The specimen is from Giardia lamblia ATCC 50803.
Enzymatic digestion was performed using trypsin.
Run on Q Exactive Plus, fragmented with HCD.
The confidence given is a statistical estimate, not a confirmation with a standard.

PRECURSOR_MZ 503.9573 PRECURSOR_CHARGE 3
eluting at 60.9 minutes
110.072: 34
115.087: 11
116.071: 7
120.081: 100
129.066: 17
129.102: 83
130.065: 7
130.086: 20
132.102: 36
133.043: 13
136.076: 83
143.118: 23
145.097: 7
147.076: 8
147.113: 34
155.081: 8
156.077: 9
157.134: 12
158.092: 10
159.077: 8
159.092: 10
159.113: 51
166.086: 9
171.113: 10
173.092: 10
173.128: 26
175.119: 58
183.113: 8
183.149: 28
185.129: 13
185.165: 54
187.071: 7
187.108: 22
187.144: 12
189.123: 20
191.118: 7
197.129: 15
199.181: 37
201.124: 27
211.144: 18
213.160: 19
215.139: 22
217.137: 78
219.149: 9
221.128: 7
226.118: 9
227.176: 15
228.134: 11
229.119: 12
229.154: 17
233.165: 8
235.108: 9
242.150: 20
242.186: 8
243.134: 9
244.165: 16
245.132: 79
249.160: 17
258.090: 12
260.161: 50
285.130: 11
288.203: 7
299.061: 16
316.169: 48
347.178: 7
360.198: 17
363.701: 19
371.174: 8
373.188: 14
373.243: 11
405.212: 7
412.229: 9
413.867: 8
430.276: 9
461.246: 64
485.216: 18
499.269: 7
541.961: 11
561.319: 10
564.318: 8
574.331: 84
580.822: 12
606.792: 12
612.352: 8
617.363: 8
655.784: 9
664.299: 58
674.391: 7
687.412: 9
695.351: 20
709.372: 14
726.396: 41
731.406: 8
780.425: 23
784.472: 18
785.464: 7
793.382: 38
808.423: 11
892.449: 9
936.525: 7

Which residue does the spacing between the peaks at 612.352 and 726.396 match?
Delta = 114.044; match: asparagine (N) (residue mass 114.043).

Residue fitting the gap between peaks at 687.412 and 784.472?
The two peaks differ by 97.060; this matches proline (P), residue mass 97.053.

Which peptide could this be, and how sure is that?
#1 KLPC(cam)INPLITGQR, 99%

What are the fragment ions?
[(133.043, "Imm-C(cam)"), (158.092, "y1-17"), (175.119, "y1"), (242.186, "b2"), (360.198, "y3"), (363.701, "b6^2"), (412.229, "b7^2"), (461.246, "y4"), (499.269, "b4"), (574.331, "y5"), (612.352, "b5"), (687.412, "y6"), (709.372, "b6-17"), (726.396, "b6"), (784.472, "y7"), (936.525, "b8")]

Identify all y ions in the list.
y1, y3, y4, y5, y6 and y7.

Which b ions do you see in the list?
b2, b4, b5, b6, b7 and b8.

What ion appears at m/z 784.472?
The ion at m/z 784.472 is y7, corresponding to the last 7 residues (PLITGQR), charge 1+.

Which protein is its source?
H(+)-transporting two-sector ATPase (GL50803_007532, A8BYU1, Giardia intestinalis), residues 225 to 237.